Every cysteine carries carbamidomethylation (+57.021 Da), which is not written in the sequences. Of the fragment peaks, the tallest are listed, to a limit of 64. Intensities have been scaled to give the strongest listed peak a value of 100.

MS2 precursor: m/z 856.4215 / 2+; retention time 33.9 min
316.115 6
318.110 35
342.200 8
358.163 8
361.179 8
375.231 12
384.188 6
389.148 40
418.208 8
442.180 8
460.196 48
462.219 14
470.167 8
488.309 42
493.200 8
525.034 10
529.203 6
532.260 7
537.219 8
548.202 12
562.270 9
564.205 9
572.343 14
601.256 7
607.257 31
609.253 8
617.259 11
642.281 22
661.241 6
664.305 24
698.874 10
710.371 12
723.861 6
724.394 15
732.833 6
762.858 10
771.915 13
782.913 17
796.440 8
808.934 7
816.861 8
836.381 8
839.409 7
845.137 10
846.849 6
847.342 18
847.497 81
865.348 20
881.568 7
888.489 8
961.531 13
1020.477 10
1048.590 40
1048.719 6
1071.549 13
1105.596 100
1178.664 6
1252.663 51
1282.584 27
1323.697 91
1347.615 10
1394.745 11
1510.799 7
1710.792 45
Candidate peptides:
* DMAAAFGSNPYVIVEK (secure)
Mods: none; Formula: C77H118N18O24S; Calculated mass: 1710.8287 Da; Matched intensity: 51%; Measured neutral mass: 1710.828 Da
Annotation: 318.110 b3; 375.231 y3; 389.148 b4; 442.180 b5-H2O; 488.309 y4; 572.343 internal PYVIV; 607.257 b6; 724.394 y14-H2O^2+; 847.342 b9-H2O; 847.497 y7; 865.348 b9; 961.531 y8; 1105.596 y10; 1252.663 y11; 1323.697 y12; 1394.745 y13

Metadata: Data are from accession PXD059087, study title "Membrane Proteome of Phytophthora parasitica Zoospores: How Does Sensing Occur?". Taxon: Phytophthora nicotianae. Experimental condition: material: zoospore cell body membrane fraction; time: zoospore stage; medium: V8 liquid medium, then 2% water agar for 7 days, zoospores released in water; extract: membrane-enriched (Mem-PER), SDS-PAGE gel band in-gel tryptic digest. The proteins were cleaved with trypsin. MS/MS acquired on timsTOF Pro.